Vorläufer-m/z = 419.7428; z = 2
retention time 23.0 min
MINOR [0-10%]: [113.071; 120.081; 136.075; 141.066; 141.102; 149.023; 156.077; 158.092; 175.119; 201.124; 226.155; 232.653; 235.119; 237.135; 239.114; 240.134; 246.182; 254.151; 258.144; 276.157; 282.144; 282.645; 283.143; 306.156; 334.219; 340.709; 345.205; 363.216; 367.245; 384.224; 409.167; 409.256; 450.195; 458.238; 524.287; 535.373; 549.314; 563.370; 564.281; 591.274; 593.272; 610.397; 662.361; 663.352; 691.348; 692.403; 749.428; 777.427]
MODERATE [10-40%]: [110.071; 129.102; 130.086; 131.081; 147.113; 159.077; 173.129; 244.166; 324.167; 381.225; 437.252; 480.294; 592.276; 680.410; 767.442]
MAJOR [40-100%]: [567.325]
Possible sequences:
1. ASISVHPK (99%)
Mods: none; Error: +0.2 ppm; Bonds covered: 7 of 7; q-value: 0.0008; Protein: Bifunctional epoxide hydrolase 2 (ephx2, Q5PRC6); Position in protein: 549-556; Residues whose order the peaks leave open: none
Annotation: 110.071 H immonium, 129.102 y1-H2O, 130.086 y1-NH3, 131.081 a2, 141.066 b2-H2O, 147.113 y1, 159.077 b2, 173.129 internal-SI-CO, 201.124 internal-SI, 226.155 y2-H2O, 235.119 internal-HP, 237.135 internal-VH, 244.166 y2, 254.151 b3-H2O, 306.156 internal-SVH-H2O, 324.167 internal-SVH, 340.709 y6^2, 363.216 y3-H2O, 381.225 y3, 384.224 y7^2, 437.252 internal-ISVH, 480.294 y4, 549.314 y5-H2O, 567.325 y5, 680.410 y6, 749.428 y7-H2O, 767.442 y7

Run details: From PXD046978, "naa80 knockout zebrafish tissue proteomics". Sample species: Danio rerio. Sample conditions: material: gut; genotype: wild type. Enzyme used for proteolysis: trypsin. The peptide ions were fragmented by HCD; the mass spectrometer was Orbitrap Exploris 480.